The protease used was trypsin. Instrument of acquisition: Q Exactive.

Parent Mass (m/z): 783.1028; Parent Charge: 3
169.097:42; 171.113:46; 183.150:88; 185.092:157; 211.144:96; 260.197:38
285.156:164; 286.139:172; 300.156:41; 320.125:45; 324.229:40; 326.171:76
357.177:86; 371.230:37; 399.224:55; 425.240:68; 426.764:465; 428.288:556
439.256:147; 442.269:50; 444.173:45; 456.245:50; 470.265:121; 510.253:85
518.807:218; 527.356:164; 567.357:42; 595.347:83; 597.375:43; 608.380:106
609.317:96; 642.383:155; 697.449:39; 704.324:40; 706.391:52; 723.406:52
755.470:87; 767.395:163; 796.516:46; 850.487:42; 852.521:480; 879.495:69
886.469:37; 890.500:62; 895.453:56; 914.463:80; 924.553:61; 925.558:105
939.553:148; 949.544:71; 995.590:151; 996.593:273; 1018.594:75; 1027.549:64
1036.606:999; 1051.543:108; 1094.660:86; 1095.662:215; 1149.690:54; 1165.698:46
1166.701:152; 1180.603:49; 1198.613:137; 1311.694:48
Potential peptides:
#1 GVQPLLDGVGDFLPSPLDVPAIK | 99%
Share of listed intensity explained: 66%
Backbone bonds with an ion: 15 of 22
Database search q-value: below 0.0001
Order not shown by the fragments: G1-Q3, P4-L6, G8-V9, P20-A21, I22-K23
Ions assigned: 260.197: y2, 428.288: y4, 527.356: y5, 642.383: y6, 755.470: y7, 852.521: y8, 426.764: y8 2+, 939.553: y9, 1036.606: y10, 518.807: y10 2+, 1149.690: y11, 706.391: y13 2+, 285.156: b3, 608.380: b6, 723.406: b7, 879.495: b9, 1051.543: b11, 1198.613: b12, 1311.694: b13, 1018.594: y10-H2O, 1180.603: b12-H2O, 169.097: PA internal, 183.150: PL-CO internal, 185.092: PS internal, 211.144: PL internal, 320.125: GDF internal, 324.229: PLL internal, 326.171: PLD internal, 425.240: PLDV internal, 439.256: PLLD internal, 510.253: PSPLD internal, 595.347: PLLDGV internal
Probable co-eluting peptide: GIDLAVAEVVTHLVK, charge 2, m/z 782.46; its peaks: 171.113: b2, 286.139: b3, 399.224: b4, 470.265: b5, 597.375: y5, 924.553: y8, 995.590: y9, 1094.660: y10, 1165.698: y11